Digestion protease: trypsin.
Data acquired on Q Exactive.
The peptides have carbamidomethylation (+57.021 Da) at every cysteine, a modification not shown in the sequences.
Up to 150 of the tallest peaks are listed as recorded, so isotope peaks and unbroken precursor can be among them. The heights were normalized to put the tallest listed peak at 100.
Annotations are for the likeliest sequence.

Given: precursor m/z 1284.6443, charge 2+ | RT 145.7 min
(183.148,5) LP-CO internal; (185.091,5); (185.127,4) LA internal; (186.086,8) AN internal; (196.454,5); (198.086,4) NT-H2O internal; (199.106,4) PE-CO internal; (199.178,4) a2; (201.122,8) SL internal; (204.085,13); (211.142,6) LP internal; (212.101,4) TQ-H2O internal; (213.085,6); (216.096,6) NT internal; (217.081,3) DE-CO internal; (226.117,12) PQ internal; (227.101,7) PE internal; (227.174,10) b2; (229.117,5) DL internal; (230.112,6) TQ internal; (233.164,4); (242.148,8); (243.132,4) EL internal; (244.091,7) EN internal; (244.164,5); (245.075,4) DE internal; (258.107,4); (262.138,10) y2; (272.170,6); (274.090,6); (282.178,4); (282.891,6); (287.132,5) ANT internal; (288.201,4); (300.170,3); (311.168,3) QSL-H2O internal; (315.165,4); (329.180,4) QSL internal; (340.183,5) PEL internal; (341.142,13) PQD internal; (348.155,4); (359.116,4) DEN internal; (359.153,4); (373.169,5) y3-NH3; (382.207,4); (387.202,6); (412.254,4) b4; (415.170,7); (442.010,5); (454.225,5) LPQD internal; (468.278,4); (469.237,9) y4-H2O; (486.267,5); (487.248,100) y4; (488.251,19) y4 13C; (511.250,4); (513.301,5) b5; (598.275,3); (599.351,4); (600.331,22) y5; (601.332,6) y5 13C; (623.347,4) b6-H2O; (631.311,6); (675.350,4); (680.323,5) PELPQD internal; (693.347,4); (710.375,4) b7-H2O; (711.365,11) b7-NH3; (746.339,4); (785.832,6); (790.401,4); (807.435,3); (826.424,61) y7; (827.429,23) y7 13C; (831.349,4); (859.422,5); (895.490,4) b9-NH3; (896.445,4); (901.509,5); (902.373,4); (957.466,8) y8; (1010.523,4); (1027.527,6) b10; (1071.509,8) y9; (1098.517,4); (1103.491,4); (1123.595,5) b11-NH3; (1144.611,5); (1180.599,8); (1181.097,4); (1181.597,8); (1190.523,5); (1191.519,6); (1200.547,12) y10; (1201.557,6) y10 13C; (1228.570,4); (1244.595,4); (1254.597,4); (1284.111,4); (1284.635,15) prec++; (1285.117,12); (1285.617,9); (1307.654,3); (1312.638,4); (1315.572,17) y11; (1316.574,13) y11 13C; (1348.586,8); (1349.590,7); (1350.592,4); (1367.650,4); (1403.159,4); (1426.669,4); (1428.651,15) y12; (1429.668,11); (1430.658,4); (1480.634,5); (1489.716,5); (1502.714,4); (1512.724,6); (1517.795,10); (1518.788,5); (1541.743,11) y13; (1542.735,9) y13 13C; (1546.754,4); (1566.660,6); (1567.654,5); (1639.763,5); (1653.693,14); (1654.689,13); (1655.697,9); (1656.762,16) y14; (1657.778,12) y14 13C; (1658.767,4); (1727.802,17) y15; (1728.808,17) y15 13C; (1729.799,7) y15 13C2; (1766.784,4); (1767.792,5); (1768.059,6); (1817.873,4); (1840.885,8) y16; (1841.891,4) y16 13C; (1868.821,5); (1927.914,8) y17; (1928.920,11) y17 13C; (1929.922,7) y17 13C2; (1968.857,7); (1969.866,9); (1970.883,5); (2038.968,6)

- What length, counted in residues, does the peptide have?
  23 amino acid residues.

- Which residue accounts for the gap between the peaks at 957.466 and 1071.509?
  The observed gap, 114.043, agrees with the residue mass of asparagine (N), 114.043.

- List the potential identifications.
  - LLANTQSLADLLDENMPELPQDK (prob. 0.99)

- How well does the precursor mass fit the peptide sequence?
  We calculate m/z 1284.6467, so the error is -1.9 ppm.

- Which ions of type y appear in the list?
  y2, y4, y5, y7, y8, y9, y10, y11, y12, y13, y14, y15, y16 and y17.

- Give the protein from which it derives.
  Regulator of nonsense transcripts 2 (UPF2, A0A671Y960), residues 410 to 432.